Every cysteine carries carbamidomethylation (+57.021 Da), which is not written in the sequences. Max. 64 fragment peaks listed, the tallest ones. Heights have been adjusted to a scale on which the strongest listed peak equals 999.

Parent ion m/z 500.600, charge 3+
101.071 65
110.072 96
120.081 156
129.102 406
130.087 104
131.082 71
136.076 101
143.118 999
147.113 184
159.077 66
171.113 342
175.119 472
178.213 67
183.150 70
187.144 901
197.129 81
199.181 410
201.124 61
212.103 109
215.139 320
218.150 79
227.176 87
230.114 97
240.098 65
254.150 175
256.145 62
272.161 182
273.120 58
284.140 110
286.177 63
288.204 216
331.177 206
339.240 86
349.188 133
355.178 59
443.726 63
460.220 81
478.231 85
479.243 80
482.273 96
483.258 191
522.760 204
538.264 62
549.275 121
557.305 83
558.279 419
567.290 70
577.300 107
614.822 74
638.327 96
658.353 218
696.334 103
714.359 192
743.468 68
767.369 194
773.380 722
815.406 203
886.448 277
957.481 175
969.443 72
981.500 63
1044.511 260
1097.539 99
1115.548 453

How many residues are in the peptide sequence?
Residue count: 14.

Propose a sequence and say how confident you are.
GITIASAATHVEW(ox)K
Assignment confidence: almost certain, 99%

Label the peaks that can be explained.
110.072 (imm(H)); 129.102 (y1-H2O); 130.087 (y1-NH3); 131.082 (int AS-CO); 143.118 (a2); 147.113 (y1); 159.077 (int AS); 171.113 (b2); 187.144 (int IT-CO); 197.129 (int IT-H2O); 212.103 (int ASA-H2O); 215.139 (int IT); 230.114 (int ASA); 254.150 (b3-H2O); 272.161 (b3); 286.177 (int TIA); 331.177 (y2-H2O); 349.188 (y2); 443.726 (y7++); 460.220 (y3-H2O); 478.231 (y3); 479.243 (y8++); 522.760 (y9++); 549.275 (y10-H2O++); 558.279 (y10++); 577.300 (y4); 614.822 (y11++); 714.359 (y5); 815.406 (y6); 886.448 (y7); 957.481 (y8); 1044.511 (y9); 1097.539 (y10-H2O); 1115.548 (y10)

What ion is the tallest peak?
m/z: 143.118 | Ion: a2 | Description: the first 2 residues (GI), charge 1+, minus CO

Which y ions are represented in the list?
y1, y2, y3, y4, y5, y6, y7, y8, y9, y10 and y11.